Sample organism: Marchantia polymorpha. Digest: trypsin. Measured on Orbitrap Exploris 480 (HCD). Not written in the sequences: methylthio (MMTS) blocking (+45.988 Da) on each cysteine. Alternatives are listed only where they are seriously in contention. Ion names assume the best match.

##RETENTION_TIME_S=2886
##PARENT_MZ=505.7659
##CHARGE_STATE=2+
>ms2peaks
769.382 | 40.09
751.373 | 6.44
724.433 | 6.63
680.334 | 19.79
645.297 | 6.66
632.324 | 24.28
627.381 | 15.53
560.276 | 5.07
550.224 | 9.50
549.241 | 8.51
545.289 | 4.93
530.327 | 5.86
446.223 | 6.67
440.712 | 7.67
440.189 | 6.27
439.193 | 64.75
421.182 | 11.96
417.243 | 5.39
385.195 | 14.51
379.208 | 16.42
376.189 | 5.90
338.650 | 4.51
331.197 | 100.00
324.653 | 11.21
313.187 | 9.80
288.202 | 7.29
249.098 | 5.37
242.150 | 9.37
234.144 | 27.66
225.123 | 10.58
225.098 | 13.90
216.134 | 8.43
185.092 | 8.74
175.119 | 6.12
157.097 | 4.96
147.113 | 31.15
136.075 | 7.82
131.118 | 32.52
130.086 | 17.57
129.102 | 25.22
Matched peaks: y1 +K = 147.113, y2 +S = 234.144, y3 +P = 331.197, y4 +D = 446.223, y5 +V = 545.289, y6 +S = 632.324, y7 +H = 769.382, y7++ = 385.195, b2 +LQ = 242.150, b3 +H = 379.208, b6 +SVD = 680.334, y1-H2O = 129.102, y1-NH3 = 130.086, y2-H2O = 216.134, y3-H2O = 313.187, y7-H2O = 751.373, y7-H2O++ = 376.189, y8-NH3++ = 440.712, b2-NH3 = 225.123, internal-PS-CO = 157.097, internal-PS = 185.092, internal-HS = 225.098, internal-HSVD = 439.193
Proposed peptide: LQHSVDPSK
Match confidence: 99%
Mods: none | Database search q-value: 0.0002 | Precursor neutral mass: 1009.517 Da | Peptide ends: one end was not made by the enzyme | Order not fixed by the main ion series: L1-Q2